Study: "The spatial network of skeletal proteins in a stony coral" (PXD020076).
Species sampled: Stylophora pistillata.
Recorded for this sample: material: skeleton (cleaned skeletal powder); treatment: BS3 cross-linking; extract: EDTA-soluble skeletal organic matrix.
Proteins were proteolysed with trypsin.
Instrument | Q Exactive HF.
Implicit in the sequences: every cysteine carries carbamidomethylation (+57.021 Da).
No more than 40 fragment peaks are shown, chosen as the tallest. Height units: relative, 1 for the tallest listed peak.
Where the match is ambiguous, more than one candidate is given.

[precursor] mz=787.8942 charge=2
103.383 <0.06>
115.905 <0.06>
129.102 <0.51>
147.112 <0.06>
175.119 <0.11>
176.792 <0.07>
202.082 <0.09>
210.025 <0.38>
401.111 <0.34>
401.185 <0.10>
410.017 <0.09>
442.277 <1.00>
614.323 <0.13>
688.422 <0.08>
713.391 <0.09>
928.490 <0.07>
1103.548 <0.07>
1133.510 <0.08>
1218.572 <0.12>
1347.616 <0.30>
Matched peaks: y(1) +R (175.119); y(4) +PVA (442.277); y(6) +GD (614.323); y(7) +V (713.391); y(10) +DFQ (1103.548); y(11) +D (1218.572); y(12) +E (1347.616); b(10) (1133.510)
Proposed peptide: KVEDDFQVGDPVAR (99%)
Molecular formula: C68H107N19O24
Calculated monoisotopic mass: 1573.7736 Da
Precursor error: +0.1 ppm
Share of listed intensity explained: 50%
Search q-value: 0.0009
Order not fixed by the main ion series: K1-V2, D5-Q7, G9-D10, P11-A13